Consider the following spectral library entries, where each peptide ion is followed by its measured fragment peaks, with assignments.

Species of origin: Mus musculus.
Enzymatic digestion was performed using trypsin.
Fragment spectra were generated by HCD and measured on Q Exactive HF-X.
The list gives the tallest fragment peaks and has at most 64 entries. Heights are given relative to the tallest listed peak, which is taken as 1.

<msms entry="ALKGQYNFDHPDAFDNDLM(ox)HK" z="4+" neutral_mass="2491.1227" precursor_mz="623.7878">
<mz>175.118 185.126 186.087 213.085 215.137 244.163 266.159 272.646 284.122 284.172 302.808 367.205 387.181 404.208 431.207 480.287 498.297 517.292 538.274 544.290 577.999 595.309 601.757 610.263 614.807 617.300 617.643 617.959 637.273 659.316 659.789 678.324 693.828 701.907 702.307 709.360 714.362 715.338 716.319 720.318 729.343 749.333 751.120 751.379 755.346 764.334 768.331 770.330 773.360 774.342 777.400 778.400 804.392 853.382 860.389 860.878 888.384 916.368 918.478 965.900 990.441 997.907 1037.481 1318.546</mz>
<h>0.380 0.292 0.569 0.309 0.361 0.293 0.333 0.393 0.317 0.738 0.285 0.303 0.283 0.276 0.738 0.370 0.304 0.350 0.331 0.714 0.270 0.315 0.379 0.293 0.363 0.767 0.878 0.431 0.379 0.659 0.590 0.348 0.450 0.344 0.325 0.600 0.310 0.286 0.463 0.307 1.000 0.275 0.309 0.360 0.357 0.277 0.485 0.301 0.461 0.310 0.286 0.418 0.479 0.453 0.536 0.341 0.424 0.300 0.372 0.330 0.494 0.353 0.403 0.354</h>
<label>"" "b2" "" "" "" "" "y2-18" "y4^2" "int PDA" "y2" "" "y3-64" "y6^2" "" "y3" "b5-18" "b5" "" "" "y4" "" "" "" "" "" "" "" "" "" "y5" "y11^2" "" "b12^2" "" "" "y6-64" "" "" "" "" "b13^2" "" "" "" "y6-18" "" "" "" "y6" "" "" "" "" "" "b15^2" "" "y7" "" "" "" "" "y16^2" "" ""</label>
</msms>
Probability: 0.99